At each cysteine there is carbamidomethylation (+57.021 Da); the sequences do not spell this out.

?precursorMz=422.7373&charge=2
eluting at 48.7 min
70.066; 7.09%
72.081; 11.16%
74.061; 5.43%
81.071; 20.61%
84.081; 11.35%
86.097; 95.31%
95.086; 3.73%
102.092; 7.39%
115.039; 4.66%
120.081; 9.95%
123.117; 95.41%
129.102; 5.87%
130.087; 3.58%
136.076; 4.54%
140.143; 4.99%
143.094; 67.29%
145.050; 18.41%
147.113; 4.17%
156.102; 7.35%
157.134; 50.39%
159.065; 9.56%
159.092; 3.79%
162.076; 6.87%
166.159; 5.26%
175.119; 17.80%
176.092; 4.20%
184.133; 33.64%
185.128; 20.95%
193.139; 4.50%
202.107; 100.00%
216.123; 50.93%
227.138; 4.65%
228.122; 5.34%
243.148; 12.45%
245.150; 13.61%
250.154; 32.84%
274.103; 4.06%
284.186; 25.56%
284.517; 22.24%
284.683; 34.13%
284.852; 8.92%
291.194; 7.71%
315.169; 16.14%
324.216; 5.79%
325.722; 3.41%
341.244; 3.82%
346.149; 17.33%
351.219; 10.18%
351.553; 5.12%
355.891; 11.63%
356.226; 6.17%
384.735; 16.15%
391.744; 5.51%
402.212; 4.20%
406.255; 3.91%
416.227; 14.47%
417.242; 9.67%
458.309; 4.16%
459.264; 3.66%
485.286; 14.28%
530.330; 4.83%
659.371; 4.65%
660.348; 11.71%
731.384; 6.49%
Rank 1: IAGWLER
Est. probability: 95%
Mods: none
Elemental formula: C39H61N11O10
Theoretical neutral mass: 843.4603 Da
Backbone bonds with an ion: 4 of 6
From protein: Cation-transporting P-type ATPase N-terminal domain-containing protein (Esi_0016_0197, D7FLP6)
Taxon: Ectocarpus siliculosus
Neutral mass: 843.460 Da
Residues whose order the peaks leave open: G3-W4, L5-E6
Peak labels:
86.097 → imm(L/I)
157.134 → a2
159.092 → imm(W)
175.119 → y1
185.128 → b2
417.242 → y3
660.348 → y5
731.384 → y6

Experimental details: Taxonomy: Ectocarpus siliculosus. Sample conditions: strain: Ec32; material: histones from isolated nuclei; extract: acid-extracted histones, SDS-PAGE gel band, protease digest. Enzyme used for proteolysis: trypsin. Tandem mass spectra were obtained on Q Exactive HF-X by means of HCD fragmentation.